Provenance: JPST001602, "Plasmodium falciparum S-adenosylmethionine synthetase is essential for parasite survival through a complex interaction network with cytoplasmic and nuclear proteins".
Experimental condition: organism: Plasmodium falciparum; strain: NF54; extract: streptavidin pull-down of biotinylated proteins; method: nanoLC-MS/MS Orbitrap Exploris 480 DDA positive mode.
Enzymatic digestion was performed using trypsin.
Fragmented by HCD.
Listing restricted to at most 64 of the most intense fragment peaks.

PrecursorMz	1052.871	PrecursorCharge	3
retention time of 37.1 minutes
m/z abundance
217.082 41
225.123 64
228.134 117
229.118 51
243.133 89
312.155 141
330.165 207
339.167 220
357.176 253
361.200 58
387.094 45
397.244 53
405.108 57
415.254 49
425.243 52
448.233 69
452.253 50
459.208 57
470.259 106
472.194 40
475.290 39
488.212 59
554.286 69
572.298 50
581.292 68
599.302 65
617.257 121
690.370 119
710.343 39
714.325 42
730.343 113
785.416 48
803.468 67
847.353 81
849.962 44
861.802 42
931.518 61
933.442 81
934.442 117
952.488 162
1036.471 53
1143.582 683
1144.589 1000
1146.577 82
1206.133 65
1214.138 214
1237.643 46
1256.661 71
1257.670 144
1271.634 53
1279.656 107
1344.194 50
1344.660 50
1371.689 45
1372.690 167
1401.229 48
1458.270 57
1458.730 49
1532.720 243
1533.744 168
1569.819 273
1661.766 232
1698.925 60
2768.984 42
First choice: EINLEMPFNEEIKPNDVNVQITNTNIK, probable
Mods: none | Chemical formula: C137H222N36O47S | Share of listed intensity explained: 30% | Bond coverage: 10 of 26 | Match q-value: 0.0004 | Neutral mass: 3155.591 Da | Order not shown by the fragments: E1-I2, P7-K13, P14-V19, T22-N23, T24-K27
Fragment assignments:
* 475.290 = y4
* 690.370 = y6
* 803.468 = y7
* 931.518 = y8
* 1569.819 = y14
* 785.416 = y14^2+
* 1214.138 = y21^2+
* 1279.656 = y22^2+
* 243.133 = b2
* 357.176 = b3
* 470.259 = b4
* 599.302 = b5
* 730.343 = b6
* 572.298 = y5-NH3
* 225.123 = b2-H2O
* 339.167 = b3-H2O
* 452.253 = b4-H2O
* 581.292 = b5-H2O
* 488.212 = internal PFNE
* 617.257 = internal PFNEE